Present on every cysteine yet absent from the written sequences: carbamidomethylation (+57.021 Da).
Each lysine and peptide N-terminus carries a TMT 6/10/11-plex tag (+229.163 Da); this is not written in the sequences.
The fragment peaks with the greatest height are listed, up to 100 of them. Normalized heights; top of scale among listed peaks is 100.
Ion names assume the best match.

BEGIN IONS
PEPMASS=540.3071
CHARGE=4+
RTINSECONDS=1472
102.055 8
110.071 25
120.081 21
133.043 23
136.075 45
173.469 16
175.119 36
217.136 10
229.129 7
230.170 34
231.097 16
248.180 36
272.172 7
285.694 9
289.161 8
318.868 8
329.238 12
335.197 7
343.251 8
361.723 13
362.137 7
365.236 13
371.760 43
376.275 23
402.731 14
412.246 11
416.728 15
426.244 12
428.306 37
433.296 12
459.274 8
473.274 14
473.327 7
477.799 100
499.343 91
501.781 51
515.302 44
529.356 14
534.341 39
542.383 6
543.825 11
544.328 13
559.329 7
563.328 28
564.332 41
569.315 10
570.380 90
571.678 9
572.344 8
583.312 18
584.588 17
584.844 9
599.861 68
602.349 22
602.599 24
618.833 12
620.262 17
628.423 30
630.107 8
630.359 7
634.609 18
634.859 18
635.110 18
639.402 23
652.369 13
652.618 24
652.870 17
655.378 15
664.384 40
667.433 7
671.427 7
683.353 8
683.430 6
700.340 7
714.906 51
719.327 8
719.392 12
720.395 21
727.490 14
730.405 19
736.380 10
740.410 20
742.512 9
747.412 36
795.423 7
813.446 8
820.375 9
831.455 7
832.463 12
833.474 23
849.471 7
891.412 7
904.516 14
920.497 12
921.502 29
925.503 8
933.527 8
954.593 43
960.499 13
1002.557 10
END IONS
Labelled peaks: 102.055 is immonium E | 133.043 is immonium C(cam) | 175.119 is y1 | 230.170 is tag ion | 272.172 is y2 | 318.868 is y6(3+) | 329.238 is b1 | 362.137 is int. TEM | 371.760 is y4(2+) | 428.306 is b2 | 477.799 is y6(2+) | 499.343 is b3 | 534.341 is y7(2+) | 542.383 is a4 | 570.380 is b4 | 599.861 is y8(2+) | 655.378 is y9-H2O(2+) | 664.384 is y9(2+) | 683.430 is int. PDLK | 714.906 is y10(2+) | 730.405 is b5 | 742.512 is y4 | 813.446 is b6-H2O | 831.455 is b6 | 954.593 is y6 | 960.499 is b7
Possible identities: {"VVAACTEMLPDLKPR": "99%"}
Modifications: only the fixed ones | Molecular formula: C89[13C]8H166N22[15N]2O26S2 | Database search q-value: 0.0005 | From protein: Queuine tRNA-ribosyltransferase catalytic subunit 1 (CTHT_0038050, G0S897) | Taxon: Chaetomium thermophilum | Neutral mass: 2157.199 Da | Order not shown by the fragments: P10-D11, L12-K13

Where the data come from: The origin of the sample is Thermochaetoides thermophila. Proteins were proteolysed with trypsin. Note that the data were acquired on Q Exactive Plus with HCD fragmentation.